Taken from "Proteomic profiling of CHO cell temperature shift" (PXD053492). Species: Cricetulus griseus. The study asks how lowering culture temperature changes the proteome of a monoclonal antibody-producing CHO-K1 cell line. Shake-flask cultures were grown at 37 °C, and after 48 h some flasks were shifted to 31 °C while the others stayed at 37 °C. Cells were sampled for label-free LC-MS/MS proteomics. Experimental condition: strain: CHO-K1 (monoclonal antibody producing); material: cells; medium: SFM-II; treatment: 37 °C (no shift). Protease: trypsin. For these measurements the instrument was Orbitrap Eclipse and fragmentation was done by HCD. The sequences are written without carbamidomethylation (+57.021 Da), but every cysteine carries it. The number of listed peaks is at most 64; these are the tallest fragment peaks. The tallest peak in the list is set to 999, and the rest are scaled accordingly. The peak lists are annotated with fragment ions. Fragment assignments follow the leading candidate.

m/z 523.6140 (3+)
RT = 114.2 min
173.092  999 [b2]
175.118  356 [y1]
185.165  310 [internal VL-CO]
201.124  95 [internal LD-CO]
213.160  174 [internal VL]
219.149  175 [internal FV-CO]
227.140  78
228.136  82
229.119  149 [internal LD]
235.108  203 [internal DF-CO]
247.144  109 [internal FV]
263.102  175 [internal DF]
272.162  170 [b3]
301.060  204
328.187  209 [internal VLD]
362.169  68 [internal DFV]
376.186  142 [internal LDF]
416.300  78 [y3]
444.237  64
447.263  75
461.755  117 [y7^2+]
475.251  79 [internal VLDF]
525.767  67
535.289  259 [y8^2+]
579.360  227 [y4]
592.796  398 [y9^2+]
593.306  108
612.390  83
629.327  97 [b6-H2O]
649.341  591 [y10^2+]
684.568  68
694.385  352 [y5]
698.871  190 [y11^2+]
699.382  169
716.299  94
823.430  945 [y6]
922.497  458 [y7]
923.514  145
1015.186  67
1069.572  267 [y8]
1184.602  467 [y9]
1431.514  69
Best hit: TAVLDFVEDYLKR
Conf.: confident
Precursor error: -2.8 ppm; Bond coverage: 10 of 12; Protein match: Syntaxin-18 (Stx18, A0A9J7KDZ5); Protein positions: 194-206; Organism: Cricetulus griseus; Precursor neutral mass: 1567.820 Da; Order not shown by the fragments: T1-A2, L11-K12